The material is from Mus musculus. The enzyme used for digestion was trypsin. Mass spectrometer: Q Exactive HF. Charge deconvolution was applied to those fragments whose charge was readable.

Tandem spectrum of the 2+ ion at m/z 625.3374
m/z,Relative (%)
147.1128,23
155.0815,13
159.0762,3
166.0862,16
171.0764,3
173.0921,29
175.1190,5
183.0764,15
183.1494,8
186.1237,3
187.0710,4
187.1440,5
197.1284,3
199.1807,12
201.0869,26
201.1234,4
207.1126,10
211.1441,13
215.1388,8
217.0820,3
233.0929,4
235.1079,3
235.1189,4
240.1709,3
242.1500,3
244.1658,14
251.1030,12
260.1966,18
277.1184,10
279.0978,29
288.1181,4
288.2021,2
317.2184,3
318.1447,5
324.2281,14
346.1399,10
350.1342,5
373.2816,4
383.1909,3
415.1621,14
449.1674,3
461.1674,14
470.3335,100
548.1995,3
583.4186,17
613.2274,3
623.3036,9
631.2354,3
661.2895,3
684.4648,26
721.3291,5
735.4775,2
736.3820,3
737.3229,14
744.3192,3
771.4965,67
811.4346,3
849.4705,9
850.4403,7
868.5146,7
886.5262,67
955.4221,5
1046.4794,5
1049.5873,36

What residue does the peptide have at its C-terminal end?
Lysine (K)

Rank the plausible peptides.
EAYDSTLPLIK
Posterior probability: 0.99

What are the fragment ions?
470.3335: y4, 771.4965: y7, 886.5262: y8, 1049.5873: y9, 173.0921: a2, 279.0978: internal YD, 684.4648: y6, 201.0869: b2, 147.1128: y1, 260.1966: y2, 583.4186: y5, 183.0764: b2-H2O, 461.1674: b4-H2O, 324.2281: internal LPL, 211.1441: internal LP, 251.1030: internal YD-CO, 346.1399: b3-H2O, 207.1126: internal AY-CO, 215.1388: internal TL, 183.1494: internal LP-CO, 868.5146: y8-H2O, 187.1440: internal TL-CO, 350.1342: internal AYD, 373.2816: y3, 197.1284: internal TL-H2O, 548.1995: b5-H2O, 235.1079: internal AY